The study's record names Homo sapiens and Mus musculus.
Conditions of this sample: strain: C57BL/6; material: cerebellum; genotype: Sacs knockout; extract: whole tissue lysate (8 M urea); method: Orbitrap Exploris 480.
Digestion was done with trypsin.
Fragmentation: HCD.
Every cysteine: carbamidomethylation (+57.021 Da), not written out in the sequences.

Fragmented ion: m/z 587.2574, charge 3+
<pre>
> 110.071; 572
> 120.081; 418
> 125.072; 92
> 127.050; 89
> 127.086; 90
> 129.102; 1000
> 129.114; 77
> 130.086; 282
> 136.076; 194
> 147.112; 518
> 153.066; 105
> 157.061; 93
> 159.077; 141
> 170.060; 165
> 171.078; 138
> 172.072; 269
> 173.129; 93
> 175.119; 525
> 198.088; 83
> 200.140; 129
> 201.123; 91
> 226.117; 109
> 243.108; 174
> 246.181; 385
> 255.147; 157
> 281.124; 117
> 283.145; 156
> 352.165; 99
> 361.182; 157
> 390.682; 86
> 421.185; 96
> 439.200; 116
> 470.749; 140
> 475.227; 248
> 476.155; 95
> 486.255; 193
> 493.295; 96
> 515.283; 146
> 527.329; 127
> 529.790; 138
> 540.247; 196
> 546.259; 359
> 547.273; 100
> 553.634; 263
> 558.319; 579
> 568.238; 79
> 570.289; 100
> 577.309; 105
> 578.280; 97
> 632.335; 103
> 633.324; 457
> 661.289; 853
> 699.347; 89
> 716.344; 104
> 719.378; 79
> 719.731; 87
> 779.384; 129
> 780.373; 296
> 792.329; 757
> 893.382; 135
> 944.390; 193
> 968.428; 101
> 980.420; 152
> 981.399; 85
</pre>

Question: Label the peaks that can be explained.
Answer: 175.119 -> y_1 +R | 361.182 -> y_3 +GE | 475.227 -> y_4 +N | 546.259 -> y_5 +A | 661.289 -> y_6 +D | 792.329 -> y_7 +M | 893.382 -> y_8 +T | 980.420 -> y_9 +S | 486.255 -> b_4 | 633.324 -> b_5 +F | 390.682 -> b_6^2 +M[Oxidation] | 968.428 -> b_8 +ST | 243.108 -> internal-ANG | 120.081 -> imm(F) | 129.114 -> imm(R)

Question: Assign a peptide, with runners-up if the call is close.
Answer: KLEDFM[Oxidation]STMDANGER (confident, 99%)

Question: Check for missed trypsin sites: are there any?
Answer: 1, located after K1.

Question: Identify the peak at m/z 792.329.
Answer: Peak m/z 792.329 -> y_7: the last 7 residues (MDANGER), charge 1+.